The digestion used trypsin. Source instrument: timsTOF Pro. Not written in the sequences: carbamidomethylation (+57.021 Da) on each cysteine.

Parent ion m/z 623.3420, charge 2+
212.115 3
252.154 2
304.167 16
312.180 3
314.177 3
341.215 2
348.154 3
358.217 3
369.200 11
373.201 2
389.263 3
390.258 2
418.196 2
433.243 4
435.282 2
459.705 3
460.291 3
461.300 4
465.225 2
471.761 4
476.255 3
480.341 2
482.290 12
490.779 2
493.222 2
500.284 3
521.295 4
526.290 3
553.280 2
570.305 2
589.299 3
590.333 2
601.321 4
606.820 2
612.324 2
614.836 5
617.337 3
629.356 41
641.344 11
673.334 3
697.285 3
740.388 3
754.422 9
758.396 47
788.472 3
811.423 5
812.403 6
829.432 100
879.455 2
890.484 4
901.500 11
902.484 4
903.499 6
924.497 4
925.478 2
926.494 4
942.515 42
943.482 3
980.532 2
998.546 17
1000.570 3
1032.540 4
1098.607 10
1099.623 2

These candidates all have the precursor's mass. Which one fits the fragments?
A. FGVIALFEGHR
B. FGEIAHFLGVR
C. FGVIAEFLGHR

Candidate C: FGVIAEFLGHR. The counts of b and y ions that match are 9 for A, 2 for B and 12 for C.

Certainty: 0.99
Marked peaks: 304.167 b3, 312.180 y2, 348.154 int AEF, 369.200 y3, 471.761 y8²⁺, 482.290 y4, 521.295 y9²⁺, 612.324 y5-NH3, 614.836 precursor-NH3²⁺, 617.337 b6, 629.356 y5, 740.388 y6-H2O, 758.396 y6, 811.423 y7-H2O, 812.403 y7-NH3, 829.432 y7, 924.497 y8-H2O, 925.478 y8-NH3, 942.515 y8, 1098.607 y10